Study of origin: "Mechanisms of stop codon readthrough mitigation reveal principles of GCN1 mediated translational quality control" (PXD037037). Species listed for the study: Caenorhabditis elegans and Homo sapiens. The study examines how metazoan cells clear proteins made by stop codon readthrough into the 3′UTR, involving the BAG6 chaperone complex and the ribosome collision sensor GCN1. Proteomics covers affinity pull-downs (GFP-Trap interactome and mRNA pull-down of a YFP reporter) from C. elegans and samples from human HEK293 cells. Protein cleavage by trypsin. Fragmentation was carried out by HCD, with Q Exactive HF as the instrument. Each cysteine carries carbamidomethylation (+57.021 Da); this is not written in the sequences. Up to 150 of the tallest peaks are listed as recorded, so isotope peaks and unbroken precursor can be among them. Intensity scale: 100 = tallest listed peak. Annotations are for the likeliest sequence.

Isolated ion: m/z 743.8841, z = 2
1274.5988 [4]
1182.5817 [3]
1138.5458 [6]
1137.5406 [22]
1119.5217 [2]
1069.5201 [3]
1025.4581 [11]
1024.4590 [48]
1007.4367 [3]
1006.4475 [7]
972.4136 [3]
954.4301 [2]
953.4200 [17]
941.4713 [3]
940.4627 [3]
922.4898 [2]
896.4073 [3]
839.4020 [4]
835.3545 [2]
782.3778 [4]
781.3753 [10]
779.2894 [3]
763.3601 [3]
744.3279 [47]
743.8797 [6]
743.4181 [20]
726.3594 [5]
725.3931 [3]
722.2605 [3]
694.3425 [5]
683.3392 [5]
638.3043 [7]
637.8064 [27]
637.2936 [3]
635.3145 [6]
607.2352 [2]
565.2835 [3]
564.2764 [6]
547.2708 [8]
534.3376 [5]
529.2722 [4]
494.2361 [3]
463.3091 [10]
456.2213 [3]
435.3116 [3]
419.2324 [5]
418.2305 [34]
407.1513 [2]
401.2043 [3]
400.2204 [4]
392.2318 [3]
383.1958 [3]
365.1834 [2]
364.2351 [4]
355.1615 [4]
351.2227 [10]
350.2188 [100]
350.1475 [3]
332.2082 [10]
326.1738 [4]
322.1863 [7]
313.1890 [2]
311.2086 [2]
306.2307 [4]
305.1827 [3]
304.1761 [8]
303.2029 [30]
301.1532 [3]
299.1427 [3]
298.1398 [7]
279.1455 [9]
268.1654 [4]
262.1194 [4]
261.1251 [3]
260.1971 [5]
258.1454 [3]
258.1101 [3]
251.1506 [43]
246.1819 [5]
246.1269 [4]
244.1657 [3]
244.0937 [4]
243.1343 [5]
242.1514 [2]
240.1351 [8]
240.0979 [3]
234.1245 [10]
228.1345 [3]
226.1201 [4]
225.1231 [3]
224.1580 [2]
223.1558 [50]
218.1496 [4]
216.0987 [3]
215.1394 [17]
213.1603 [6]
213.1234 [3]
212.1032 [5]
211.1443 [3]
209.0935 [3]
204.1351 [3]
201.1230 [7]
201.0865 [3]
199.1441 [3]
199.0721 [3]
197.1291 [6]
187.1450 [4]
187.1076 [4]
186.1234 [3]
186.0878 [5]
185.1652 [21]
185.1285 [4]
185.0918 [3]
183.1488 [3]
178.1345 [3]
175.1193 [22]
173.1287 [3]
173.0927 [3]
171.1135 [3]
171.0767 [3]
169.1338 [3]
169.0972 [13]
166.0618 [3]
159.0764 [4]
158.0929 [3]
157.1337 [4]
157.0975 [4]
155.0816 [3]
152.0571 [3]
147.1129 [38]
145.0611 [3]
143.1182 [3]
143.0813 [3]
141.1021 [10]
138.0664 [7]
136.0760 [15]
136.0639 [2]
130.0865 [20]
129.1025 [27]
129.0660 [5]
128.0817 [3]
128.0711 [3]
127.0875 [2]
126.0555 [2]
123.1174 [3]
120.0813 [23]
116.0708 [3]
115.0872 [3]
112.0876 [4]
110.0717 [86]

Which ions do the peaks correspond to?
350.22 = b3, 110.07 = imm H, 223.16 = IH-CO internal, 1024.46 = y10, 251.15 = IH internal, 147.11 = y1, 418.23 = y4, 303.20 = y3, 637.81 = y12++, 129.10 = y1-H2O, 120.08 = imm F, 1137.54 = y11, 185.17 = a2, 130.09 = y1-NH3, 953.42 = y9, 1025.46 = y10 iso1, 332.21 = b3-H2O, 781.38 = y7, 351.22 = b3 iso1, 463.31 = b4, 547.27 = y5, 1006.45 = y10-H2O, 638.30 = y12++ iso1, 322.19 = HIA internal, 1138.55 = y11 iso1, 213.16 = b2, 743.88 = p++, 246.18 = y2, 419.23 = y4 iso1, 694.34 = y6, 534.34 = b5, 129.07 = AG internal, 364.24 = IHI internal, 782.38 = y7 iso1, 244.09 = AGD internal, 1274.60 = y12, 157.13 = IA-CO internal, 157.10 = GV internal, 400.22 = y4-H2O, 185.13 = IA internal, 435.31 = a4, 401.20 = y4-NH3, 896.41 = y8, 1069.52 = b10, 1007.44 = y10-NH3, 763.36 = y7-H2O, 224.16 = IH-CO internal iso1, 242.15 = IAG internal, 922.49 = b9-H2O, 954.43 = y9 iso1, 1119.52 = y11-H2O

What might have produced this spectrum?
VIHIAGDSFEN(+0.98)GVK
Probability: 99%
Other contenders: none close

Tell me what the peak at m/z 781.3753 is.
m/z 781.3753 represents y7, namely the last 7 residues (SFENGVK), charge 1+.